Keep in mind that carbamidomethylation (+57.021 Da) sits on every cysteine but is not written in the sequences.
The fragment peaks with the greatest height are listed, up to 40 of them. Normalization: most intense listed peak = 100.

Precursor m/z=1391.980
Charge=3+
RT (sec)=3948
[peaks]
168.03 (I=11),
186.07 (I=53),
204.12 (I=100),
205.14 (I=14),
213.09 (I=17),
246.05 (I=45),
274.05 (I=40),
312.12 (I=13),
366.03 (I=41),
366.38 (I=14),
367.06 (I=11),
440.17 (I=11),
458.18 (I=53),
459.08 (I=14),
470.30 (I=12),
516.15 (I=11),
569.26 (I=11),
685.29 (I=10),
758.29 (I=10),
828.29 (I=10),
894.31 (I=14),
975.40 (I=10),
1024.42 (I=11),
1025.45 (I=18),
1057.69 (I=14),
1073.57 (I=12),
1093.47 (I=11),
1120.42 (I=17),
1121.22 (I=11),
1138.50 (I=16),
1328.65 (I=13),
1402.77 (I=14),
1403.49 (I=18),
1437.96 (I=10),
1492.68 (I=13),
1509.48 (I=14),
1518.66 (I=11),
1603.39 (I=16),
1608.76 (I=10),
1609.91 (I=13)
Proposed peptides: {"IPDPSTWNLNPDASYVYYCAN[Deamidated]ETVHGVEFDFIPDVK": "long shot, 20%", "IPDPSTWNLNPDASYVYYCANETVHGVEFDFIPDVK picked at isotope +1": "long shot, 20%"}
Measured neutral mass: 4172.918 Da
Ion assignments under the best match: y2 246.05; y4-H2O 440.17; y4 458.18; y4 isotope 459.08; b8-NH3 894.31; b9 1024.42; b10 1138.50; y12 1402.77; b13-H2O or y24-H2O 2+ 1403.49; y26 2+ 1518.66

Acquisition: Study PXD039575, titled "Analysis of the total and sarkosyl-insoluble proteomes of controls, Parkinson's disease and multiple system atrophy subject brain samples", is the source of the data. In terms of species, the sample is from Homo sapiens. Conditions of this sample: material: post-mortem brain tissue. Cleaved with trypsin. Acquisition details: instrument Orbitrap Fusion Lumos, fragmentation HCD. Fragment m/z values are accurate only to about 0.5.